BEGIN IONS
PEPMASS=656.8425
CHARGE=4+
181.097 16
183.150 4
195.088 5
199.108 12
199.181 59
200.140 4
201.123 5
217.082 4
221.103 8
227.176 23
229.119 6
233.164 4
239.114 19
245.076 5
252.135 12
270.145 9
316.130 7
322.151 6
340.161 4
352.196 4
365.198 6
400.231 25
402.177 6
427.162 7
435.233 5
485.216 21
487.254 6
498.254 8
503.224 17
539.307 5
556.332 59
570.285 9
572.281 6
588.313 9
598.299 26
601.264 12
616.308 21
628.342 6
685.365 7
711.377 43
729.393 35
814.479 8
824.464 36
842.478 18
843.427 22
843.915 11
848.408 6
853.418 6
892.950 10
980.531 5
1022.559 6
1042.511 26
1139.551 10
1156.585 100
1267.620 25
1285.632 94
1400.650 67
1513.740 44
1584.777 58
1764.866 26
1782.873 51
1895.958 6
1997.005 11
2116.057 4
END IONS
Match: ILYTHTIPTALDEPW[Dioxidation]LGDRPQR, fairly confident, 85%; something unlisted, doubtful, 15%
Elemental formula: C118H182N32O36 | Share of listed intensity explained: 85% | Cleavages seen: 11 of 21 | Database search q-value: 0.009 | Order taken from the database: Y3-H5, P8-T9, P14-D18, P20-R22
Annotation: 400.231 -> y3, 556.332 -> y4, 1156.585 -> y9, 1285.632 -> y10, 1400.650 -> y11, 1513.740 -> y12, 1584.777 -> y13, 1782.873 -> y15, 1895.958 -> y16, 1997.005 -> y17, 227.176 -> b2, 628.342 -> b5, 729.393 -> b6, 365.198 -> b6^2+, 842.478 -> b7, 539.307 -> y4-NH3, 1042.511 -> y8-NH3, 1139.551 -> y9-NH3, 570.285 -> y9-NH3^2+, 1267.620 -> y10-H2O, 1764.866 -> y15-H2O, 2116.057 -> y18-H2O, 711.377 -> b6-H2O, 824.464 -> b7-H2O, 1022.559 -> b9-H2O, 199.181 -> a2, 814.479 -> a7, 181.097 -> internal PT-H2O, 199.108 -> internal PT, 201.123 -> internal LD-CO, 217.082 -> internal DE-CO, 221.103 -> internal TH-H2O, 229.119 -> internal LD, 239.114 -> internal TH, 245.076 -> internal DE, 252.135 -> internal PTA-H2O, 270.145 -> internal PTA, 316.130 -> internal PW[Dioxidation], 322.151 -> internal THT-H2O, 340.161 -> internal THT, 352.196 -> internal HTI, 402.177 -> internal YTH, 498.254 -> internal PTALD, 503.224 -> internal YTHT, 601.264 -> internal PW[Dioxidation]LGD

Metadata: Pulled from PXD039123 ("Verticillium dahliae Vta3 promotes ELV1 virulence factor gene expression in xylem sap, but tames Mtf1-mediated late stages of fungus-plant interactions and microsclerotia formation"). Sample from Verticillium dahliae JR2. Sample conditions: strain: JR2; material: mycelium; medium: potato dextrose medium; time: 5 days growth; extract: GFP-Trap pull-down eluate. The enzyme used for digestion was trypsin. Mass spectrometer: Q Exactive HF. Peaks come from MaxQuant's processed lists, in which most multiply charged fragments are given as 1+.